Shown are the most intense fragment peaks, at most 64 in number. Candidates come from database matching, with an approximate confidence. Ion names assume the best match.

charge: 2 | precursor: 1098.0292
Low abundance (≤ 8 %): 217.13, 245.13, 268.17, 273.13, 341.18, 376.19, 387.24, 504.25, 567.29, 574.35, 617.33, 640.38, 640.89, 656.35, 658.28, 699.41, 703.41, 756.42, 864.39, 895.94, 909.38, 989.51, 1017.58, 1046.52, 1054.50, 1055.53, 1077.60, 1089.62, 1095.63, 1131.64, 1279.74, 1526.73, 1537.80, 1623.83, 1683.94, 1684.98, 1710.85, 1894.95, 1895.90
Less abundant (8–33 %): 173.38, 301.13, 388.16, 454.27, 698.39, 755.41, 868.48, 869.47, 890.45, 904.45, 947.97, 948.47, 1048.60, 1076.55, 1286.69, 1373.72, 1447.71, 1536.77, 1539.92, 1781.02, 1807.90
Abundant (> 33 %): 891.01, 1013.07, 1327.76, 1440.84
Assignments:
* 1286.69 = y12
* 904.45 = y17(2+)
* 1373.72 = y13
* 1807.90 = y17
* 948.47 = y18(2+) M+1
* 301.13 = b2
* 890.45 = y8
* 947.97 = y18(2+)
* 1536.77 = y14
* 388.16 = b3
* 1076.55 = y10
* 273.13 = a2
* 504.25 = y5
* 376.19 = y4
* 1894.95 = y18
* 1710.85 = y16
* 895.94 = y17-NH3(2+)
* 617.33 = y6
* 989.51 = y9
* 909.38 = b8
Best candidate: NWSPSSYSPLSVSWLQGGSR (high)
Theoretical neutral mass: 2194.0443 Da
Precursor mass error: -0.2 ppm
Bonds covered: 12 of 19
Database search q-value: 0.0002
Protein match: alanine--glyoxylate transaminase (davT2, A0A0D8FY66)
Protein positions: 151-170
Order not fixed by the main ion series: N1-W2, P9-L10, S13-W14, G17-R20

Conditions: Biological source: Ferrimicrobium acidiphilum DSM 19497. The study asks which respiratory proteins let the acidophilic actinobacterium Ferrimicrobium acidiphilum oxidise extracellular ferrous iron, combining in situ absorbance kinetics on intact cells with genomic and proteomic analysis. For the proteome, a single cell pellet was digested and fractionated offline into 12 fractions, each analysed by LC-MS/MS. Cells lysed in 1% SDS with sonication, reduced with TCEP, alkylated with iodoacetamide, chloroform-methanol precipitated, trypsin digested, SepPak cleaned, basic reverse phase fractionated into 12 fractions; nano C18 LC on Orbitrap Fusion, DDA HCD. Experimental condition: strain: DSM 19497; material: cells. Enzyme used for proteolysis: trypsin. Spectra were recorded on Orbitrap Fusion using HCD fragmentation.